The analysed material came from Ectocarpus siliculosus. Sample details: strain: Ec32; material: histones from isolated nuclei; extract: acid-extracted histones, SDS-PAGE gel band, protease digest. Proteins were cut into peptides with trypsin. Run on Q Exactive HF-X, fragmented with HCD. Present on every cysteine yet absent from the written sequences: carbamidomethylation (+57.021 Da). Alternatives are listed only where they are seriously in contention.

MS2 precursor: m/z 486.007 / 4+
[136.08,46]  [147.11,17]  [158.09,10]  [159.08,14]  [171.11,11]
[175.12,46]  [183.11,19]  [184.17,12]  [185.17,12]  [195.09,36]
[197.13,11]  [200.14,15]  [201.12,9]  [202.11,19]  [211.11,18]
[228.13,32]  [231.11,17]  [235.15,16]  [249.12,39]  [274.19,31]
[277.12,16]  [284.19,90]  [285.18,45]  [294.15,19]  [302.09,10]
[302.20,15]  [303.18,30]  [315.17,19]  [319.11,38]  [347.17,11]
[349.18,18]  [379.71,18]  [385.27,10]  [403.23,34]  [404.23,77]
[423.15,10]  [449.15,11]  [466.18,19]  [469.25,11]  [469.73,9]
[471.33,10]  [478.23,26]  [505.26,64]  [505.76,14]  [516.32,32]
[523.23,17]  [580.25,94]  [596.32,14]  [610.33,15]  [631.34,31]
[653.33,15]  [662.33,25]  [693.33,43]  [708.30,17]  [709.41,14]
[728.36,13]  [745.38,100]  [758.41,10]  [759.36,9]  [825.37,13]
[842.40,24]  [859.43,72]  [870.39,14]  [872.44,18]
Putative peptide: GHVHAQELHLSNLTTGAR (99%)
PTMs: none
Backbone bonds with an ion: 9 of 17
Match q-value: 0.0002
Protein match: Uncharacterized protein (Esi_0207_0029, D7FQR1)
Position in protein: 145-162
Stretches of unproven order: G1-H2, H4-E7, H9-N12, G16-A17
Fragment assignments: 404.23 (y(4)), 505.26 (y(5)), 175.12 (y(1)), 195.09 (b(2)), 303.18 (y(3)), 662.33 (b(12)^2+), 315.17 (int(LSN)), 294.15 (b(3)), 872.44 (b(8)), 653.33 (b(12)-18^2+), 158.09 (y(1)-17), 759.36 (b(7))
Looks chimeric with: LNNDLEVR [z=2] - 228.13 (b(2)), 274.19 (y(2)), 403.23 (y(3)), 516.32 (y(4)), 631.34 (y(5)), 745.38 (y(6)), 859.43 (y(7))